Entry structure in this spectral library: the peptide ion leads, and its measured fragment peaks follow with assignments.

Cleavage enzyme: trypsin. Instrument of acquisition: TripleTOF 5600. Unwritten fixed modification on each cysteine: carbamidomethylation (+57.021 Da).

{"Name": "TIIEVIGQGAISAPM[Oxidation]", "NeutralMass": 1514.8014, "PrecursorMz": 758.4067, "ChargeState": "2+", "ms2": [[166.053,4,"y1+"],[185.054,2],[186.088,2,"int(GQ)"],[195.078,2],[199.102,4],[214.122,2],[215.137,7,"b2+"],[243.134,5,"int(IE)"],[244.131,2],[263.107,100,"y2+"],[271.176,2],[310.208,2,"b3-H2O+"],[334.141,6,"y3+"],[337.184,2],[342.206,4],[366.136,3],[379.231,3],[400.222,4],[421.173,9,"y4+"],[425.241,5],[443.247,4],[457.259,6,"b4+"],[468.303,2],[496.255,3],[528.336,5,"a5+"],[538.330,10,"b5-H2O+"],[556.327,16,"b5+"],[585.291,4],[630.304,3],[651.418,3,"b6-H2O+"],[655.335,2],[662.317,10,"y7+"],[669.421,9,"b6+"],[680.379,3],[708.441,2,"b7-H2O+"],[740.375,5],[797.488,2],[847.396,18,"y9+"],[854.482,2,"b8+"],[866.477,2],[883.487,3],[911.520,2,"b9+"],[912.497,2],[922.505,2],[960.502,6],[961.471,4],[964.526,2],[982.565,11,"b10+"],[1059.596,1],[1077.634,5,"b11-H2O+"],[1095.647,11,"b11+"],[1115.594,2],[1122.587,2],[1164.653,2,"b12-H2O+"],[1182.622,1],[1182.688,3,"b12+"],[1188.539,1],[1217.674,1],[1235.685,13,"b13-H2O+"],[1236.707,3,"b13-NH3+"],[1253.715,8,"b13+"]]}
Conf.: 99%